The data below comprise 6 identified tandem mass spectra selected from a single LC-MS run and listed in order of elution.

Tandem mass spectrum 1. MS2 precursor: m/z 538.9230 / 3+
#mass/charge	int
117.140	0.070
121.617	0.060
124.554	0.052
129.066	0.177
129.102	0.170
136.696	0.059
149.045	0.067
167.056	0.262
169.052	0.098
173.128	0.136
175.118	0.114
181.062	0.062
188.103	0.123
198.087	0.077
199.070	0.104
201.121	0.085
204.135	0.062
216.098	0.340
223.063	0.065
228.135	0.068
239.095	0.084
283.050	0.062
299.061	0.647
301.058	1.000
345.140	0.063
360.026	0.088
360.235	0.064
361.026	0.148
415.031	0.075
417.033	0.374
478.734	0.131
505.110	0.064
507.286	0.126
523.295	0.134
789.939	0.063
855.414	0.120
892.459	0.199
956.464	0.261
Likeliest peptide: TNENTVTNAM[Oxidation]YGKR, probability 99%
Molecular formula: C65H107N21O25S | Theoretical neutral mass: 1613.7468 Da | Mass error: +0.2 ppm | Neutral mass: 1613.747 Da
Fragment annotation: 175.118 [y1]; 360.235 [y3]; 523.295 [y4]; 855.414 [y7]; 956.464 [y8]; 478.734 [y8^2]; 216.098 [b2]; 345.140 [b3]; 892.459 [y8-64]; 198.087 [b2-18]; 199.070 [b2-17]; 188.103 [a2]

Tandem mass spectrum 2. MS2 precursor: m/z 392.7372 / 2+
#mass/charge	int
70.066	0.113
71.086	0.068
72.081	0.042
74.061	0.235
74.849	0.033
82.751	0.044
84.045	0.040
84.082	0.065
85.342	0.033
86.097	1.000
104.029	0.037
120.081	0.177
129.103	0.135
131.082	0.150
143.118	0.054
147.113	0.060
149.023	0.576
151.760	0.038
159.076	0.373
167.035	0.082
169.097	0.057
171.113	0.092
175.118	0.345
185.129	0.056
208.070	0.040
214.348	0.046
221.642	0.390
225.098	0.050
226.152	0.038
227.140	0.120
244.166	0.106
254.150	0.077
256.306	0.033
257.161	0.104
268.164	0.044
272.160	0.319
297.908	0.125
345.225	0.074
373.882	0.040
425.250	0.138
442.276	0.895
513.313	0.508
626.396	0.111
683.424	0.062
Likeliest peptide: TGLAPAVR, probability 99%
Molecular formula: C34H61N11O10 | Theoretical neutral mass: 783.4603 Da | Mass error: -0.6 ppm | Neutral mass: 783.460 Da
Fragment annotation: 175.118 [y1]; 345.225 [y3]; 442.276 [y4]; 221.642 [y4^2]; 513.313 [y5]; 257.161 [y5^2]; 626.396 [y6]; 683.424 [y7]; 159.076 [b2]; 272.160 [b3]; 425.250 [y4-17]; 254.150 [b3-18]; 74.061 [a1]; 131.082 [a2]; 244.166 [a3]; 143.118 [int. GL-28]; 169.097 [int. AP]; 171.113 [int. GL]; 185.129 [int. LA]; 268.164 [int. PAV]; 70.066 [imm P]; 72.081 [imm V]; 86.097 [imm L/I]

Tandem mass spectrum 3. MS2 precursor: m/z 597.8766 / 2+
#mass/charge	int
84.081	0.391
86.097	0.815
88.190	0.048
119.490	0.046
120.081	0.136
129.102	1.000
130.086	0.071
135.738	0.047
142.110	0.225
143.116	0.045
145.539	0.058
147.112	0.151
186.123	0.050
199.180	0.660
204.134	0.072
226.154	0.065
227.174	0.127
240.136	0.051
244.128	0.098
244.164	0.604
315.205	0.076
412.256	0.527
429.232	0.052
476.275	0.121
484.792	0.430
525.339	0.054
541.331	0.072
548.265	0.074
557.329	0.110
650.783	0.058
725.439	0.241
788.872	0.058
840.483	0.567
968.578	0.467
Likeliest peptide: IIKDSLLPAPK, probability 99%
Molecular formula: C56H99N13O15 | Theoretical neutral mass: 1193.7384 Da | Mass error: +0.2 ppm | Neutral mass: 1193.739 Da
Fragment annotation: 147.112 [y1]; 244.164 [y2]; 315.205 [y3]; 412.256 [y4]; 525.339 [y5]; 840.483 [y8]; 968.578 [y9]; 484.792 [y9^2]; 541.331 [y10^2]; 227.174 [b2]; 557.329 [b5]; 129.102 [y1-18]; 130.086 [y1-17]; 226.154 [y2-18]; 476.275 [y9-17^2]; 199.180 [a2]; 244.128 [int. KD]; 429.232 [int. DSLL]; 84.081 [imm K-17]; 86.097 [imm L/I]

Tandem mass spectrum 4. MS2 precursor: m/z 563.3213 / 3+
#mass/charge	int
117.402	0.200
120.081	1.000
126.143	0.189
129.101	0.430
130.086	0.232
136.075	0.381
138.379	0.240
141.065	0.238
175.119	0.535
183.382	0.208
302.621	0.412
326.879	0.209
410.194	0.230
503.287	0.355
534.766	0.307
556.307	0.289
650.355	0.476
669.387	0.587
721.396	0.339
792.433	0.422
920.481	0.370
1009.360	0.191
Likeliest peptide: KIAENIVQAAFTLNR, probability 99%
Molecular formula: C75H126N22O22 | Theoretical neutral mass: 1686.9417 Da | Mass error: +0.2 ppm | Neutral mass: 1686.942 Da
Fragment annotation: 175.119 [y1]; 503.287 [y4]; 650.355 [y5]; 721.396 [y6]; 792.433 [y7]; 920.481 [y8]; 556.307 [b5]; 669.387 [b6]; 120.081 [imm F]

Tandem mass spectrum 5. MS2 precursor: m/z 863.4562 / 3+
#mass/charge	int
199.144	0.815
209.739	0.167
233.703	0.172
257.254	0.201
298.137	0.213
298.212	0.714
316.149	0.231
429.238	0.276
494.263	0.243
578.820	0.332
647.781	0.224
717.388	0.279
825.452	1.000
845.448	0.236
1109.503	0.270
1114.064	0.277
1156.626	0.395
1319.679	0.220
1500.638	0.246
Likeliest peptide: ESVIIDPANPPEVAPTLQSQINAGK, probability 90%
Molecular formula: C113H186N30O39 | Theoretical neutral mass: 2587.3493 Da | Mass error: -1.0 ppm | Neutral mass: 2587.347 Da
Fragment annotation: 717.388 [y7]; 845.448 [y8]; 1156.626 [y11]; 578.820 [y11^2]; 316.149 [b3]; 429.238 [b4]; 825.452 [b8]; 298.137 [b3-18]; 494.263 [int. PPEVA]

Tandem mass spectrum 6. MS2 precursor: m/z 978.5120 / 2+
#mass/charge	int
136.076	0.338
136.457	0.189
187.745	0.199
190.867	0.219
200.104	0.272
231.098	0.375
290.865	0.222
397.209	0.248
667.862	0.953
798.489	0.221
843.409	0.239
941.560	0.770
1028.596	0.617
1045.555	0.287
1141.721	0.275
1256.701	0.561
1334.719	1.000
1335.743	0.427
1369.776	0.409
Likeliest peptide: AQEEEIDLSPDALALLTK, probability 90%
Molecular formula: C85H142N20O32 | Theoretical neutral mass: 1955.0099 Da | Mass error: -0.2 ppm | Neutral mass: 1955.009 Da
Fragment annotation: 941.560 [y9]; 1028.596 [y10]; 1256.701 [y12]; 1369.776 [y13]; 200.104 [b2]

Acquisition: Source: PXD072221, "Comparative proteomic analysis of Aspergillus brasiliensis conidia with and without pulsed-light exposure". The specimen is from Aspergillus brasiliensis CBS 101740. Proteins briefly migrated in SDS-PAGE, excised as a single band, cysteines alkylated, trypsin digested; label-free LC-MS/MS on a Q Exactive HF. Sample conditions: strain: CBS 101740; material: conidia; treatment: pulsed light; dose: 1.24 J/cm2. Digestion: trypsin. Data were collected on Q Exactive HF.